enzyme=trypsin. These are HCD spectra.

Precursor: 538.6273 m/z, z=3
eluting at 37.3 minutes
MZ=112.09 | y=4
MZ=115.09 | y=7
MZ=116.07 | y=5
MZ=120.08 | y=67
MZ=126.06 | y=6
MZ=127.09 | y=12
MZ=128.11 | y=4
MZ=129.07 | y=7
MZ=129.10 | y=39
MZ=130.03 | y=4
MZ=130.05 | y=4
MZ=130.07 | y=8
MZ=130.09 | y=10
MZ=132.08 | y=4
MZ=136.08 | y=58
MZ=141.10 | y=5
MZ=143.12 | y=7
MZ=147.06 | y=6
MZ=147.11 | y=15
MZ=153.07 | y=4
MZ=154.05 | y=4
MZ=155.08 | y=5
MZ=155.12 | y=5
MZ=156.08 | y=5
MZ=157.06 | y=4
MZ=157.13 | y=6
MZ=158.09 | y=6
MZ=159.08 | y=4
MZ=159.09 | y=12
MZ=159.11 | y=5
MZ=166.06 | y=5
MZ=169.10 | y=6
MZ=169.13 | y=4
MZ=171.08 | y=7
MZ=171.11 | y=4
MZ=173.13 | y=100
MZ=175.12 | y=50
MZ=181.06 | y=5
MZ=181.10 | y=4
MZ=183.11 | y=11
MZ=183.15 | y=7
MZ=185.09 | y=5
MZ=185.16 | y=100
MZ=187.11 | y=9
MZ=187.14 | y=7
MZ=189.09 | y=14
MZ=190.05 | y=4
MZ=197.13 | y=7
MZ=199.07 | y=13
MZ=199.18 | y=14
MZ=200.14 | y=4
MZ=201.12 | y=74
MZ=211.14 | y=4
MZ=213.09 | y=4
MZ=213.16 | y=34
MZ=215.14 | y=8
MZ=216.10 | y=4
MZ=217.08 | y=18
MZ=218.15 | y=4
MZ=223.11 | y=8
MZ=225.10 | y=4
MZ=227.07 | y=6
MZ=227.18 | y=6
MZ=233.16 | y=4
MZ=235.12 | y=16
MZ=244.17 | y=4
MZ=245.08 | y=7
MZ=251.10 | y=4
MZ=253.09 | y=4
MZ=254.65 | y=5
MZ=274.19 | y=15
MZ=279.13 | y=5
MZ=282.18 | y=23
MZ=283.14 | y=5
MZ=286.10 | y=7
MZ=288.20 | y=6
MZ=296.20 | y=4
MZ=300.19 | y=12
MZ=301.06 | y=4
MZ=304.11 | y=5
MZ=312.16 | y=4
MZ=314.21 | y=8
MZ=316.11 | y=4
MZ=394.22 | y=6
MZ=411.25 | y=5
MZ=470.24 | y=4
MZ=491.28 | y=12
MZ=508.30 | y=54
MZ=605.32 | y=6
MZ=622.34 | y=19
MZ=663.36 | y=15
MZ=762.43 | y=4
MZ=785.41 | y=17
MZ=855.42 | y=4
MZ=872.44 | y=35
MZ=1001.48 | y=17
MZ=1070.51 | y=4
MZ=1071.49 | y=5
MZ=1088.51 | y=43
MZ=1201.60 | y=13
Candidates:
1. IVSLLSESYNPHVR | 99%
Chemical formula: C72H116N20O22 | Monoisotopic mass: 1612.8573 Da | Mass error: +1.7 ppm | Backbone bonds with an ion: 12 of 13 | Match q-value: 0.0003 | Order not shown by the fragments: I1-V2
Peak annotations:
- 112.09: imm R-NH3
- 136.08: imm Y
- 158.09: y1-NH3
- 159.11: internal VS-CO
- 169.10: internal VS-H2O
- 173.13: internal SL-CO
- 175.12: y1
- 183.11: internal SL-H2O
- 185.16: a2
- 187.11: internal VS
- 189.09: internal SE-CO
- 199.07: internal SE-H2O
- 199.18: internal LL-CO
- 201.12: internal SL
- 213.16: b2
- 217.08: internal SE
- 223.11: internal SY-CO
- 227.18: internal LL
- 235.12: internal PH
- 251.10: internal SY
- 254.65: y4(2+)
- 274.19: y2
- 282.18: b3-H2O
- 286.10: internal SES-H2O
- 296.20: internal SLL-H2O
- 300.19: b3
- 304.11: internal SES
- 314.21: internal SLL
- 394.22: y3-NH3
- 411.25: y3
- 491.28: y4-NH3
- 508.30: y4
- 605.32: y5-NH3
- 622.34: y5
- 785.41: y6
- 855.42: y7-NH3
- 872.44: y7
- 1001.48: y8
- 1070.51: y9-H2O
- 1071.49: y9-NH3
- 1088.51: y9
- 1201.60: y10